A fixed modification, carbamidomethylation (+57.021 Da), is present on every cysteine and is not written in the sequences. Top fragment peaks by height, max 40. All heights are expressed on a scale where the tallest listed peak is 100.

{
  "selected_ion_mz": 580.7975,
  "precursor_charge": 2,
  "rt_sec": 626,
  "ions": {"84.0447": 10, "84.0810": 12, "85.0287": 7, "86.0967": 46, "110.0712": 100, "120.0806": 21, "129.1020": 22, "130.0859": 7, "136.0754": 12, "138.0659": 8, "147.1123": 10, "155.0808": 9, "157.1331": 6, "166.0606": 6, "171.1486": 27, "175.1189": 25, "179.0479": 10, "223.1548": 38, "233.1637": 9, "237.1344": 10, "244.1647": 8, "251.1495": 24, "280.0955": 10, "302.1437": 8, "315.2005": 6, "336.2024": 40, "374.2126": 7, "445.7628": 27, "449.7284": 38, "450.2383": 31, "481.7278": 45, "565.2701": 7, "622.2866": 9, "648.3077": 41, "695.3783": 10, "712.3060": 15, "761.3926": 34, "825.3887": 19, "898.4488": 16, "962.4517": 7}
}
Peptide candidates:
- VVHIM(ox)DFQR, secure, 99%
Calculated monoisotopic mass: 1159.5808 Da
Error: -0.3 ppm
Matched intensity: 71%
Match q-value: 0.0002
Source protein: Matrin-3 (MATR3, P43243)
Position in protein: 399-407
Species: Homo sapiens
Assigned peaks: imm(Q-NH3) (84.0447); imm(L/I) (86.0967); imm(H) (110.0712); imm(F) (120.0806); a2 (171.1486); y1 (175.1189); internal HI-CO (223.1548); internal VH (237.1344); internal HI (251.1495); b3 (336.2024); y7-CH4SO++ (449.7284); y7++ (481.7278); y4 (565.2701); y5-CH4SO (648.3077); y5 (712.3060); y6-CH4SO (761.3926); y6 (825.3887); y7-CH4SO (898.4488); y7 (962.4517)

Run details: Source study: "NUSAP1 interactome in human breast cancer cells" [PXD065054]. The sample originates from Homo sapiens. Sample conditions: strain: MDA-MB-231; material: cell lysate; genotype: stable Flag-NUSAP1 expression; health: triple-negative breast cancer; treatment: MG132; dose: 10 µM; time: 6 h; extract: anti-Flag immunoprecipitation. Proteins were cut into peptides with trypsin. The instrument was Q Exactive HF, and the fragmentation method was HCD.